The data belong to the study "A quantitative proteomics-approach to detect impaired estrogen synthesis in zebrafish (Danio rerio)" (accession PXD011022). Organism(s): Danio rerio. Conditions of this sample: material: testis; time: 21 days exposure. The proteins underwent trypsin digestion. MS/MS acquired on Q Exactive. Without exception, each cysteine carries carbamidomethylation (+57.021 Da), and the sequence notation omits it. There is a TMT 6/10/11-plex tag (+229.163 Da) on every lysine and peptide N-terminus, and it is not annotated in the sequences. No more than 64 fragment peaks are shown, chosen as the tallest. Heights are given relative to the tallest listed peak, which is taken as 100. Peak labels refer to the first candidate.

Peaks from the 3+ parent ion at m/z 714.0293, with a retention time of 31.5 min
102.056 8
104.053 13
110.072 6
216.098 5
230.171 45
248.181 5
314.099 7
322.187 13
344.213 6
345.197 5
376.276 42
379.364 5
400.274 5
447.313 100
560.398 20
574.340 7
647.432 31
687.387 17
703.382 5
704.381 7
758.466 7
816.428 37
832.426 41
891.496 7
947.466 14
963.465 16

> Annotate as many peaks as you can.
ion	m/z
y2	447.313
intact tag	230.171
y1	376.276
b5	816.428
y4	647.432
y3	560.398
b4	687.387
b6	963.465
Imm-M	104.053
Imm-E	102.056
y6	891.496
y5-H2O	758.466
b1	344.213
int. SQ	216.098

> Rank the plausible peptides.
* NLTEEM(+15.99)ASQDESIAK - 99%

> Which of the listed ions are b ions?
b1, b4, b5 and b6.